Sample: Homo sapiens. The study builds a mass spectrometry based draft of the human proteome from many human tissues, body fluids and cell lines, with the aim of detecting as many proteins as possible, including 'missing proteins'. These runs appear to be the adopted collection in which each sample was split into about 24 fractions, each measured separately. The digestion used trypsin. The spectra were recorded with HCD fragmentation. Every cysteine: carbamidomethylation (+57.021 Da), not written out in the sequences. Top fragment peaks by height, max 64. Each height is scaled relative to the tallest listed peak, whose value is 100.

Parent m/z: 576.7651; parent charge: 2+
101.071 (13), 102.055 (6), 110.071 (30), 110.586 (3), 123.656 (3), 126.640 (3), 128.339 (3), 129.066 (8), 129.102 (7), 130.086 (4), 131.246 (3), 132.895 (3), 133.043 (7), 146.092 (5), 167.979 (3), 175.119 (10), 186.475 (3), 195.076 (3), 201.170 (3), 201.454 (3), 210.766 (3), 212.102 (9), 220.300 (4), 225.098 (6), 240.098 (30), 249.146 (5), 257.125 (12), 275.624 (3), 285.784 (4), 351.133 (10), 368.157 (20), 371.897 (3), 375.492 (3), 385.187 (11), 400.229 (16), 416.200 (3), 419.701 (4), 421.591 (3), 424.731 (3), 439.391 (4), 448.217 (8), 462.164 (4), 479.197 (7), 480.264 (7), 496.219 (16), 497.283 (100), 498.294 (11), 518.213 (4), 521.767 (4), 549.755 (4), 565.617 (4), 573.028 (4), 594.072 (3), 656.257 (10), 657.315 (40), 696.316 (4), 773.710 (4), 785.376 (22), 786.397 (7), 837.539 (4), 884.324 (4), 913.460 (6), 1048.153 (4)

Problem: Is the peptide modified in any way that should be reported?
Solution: Yes, the peptide bears cyclisation to pyroglutamate on the N-terminus.

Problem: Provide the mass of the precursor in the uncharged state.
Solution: It comes to 1151.516 Da, via (m/z − 1.00728) × 2.

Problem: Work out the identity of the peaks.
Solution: 175.119: y1, 400.229: y3, 497.283: y4, 249.146: y4++, 657.315: y5, 785.376: y6, 240.098: b2, 368.157: b3, 496.219: b4, 480.264: y4-NH3, 351.133: b3-NH3, 212.102: a2, 257.125: internal QQ, 101.071: Q immonium, 133.043: C(cam) immonium

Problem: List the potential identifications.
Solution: (pyro)-QQQQCPPQR
Confidence: 99%

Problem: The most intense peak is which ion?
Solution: Peak at m/z 497.283, assigned y4: the last 4 residues (PPQR), charge 1+.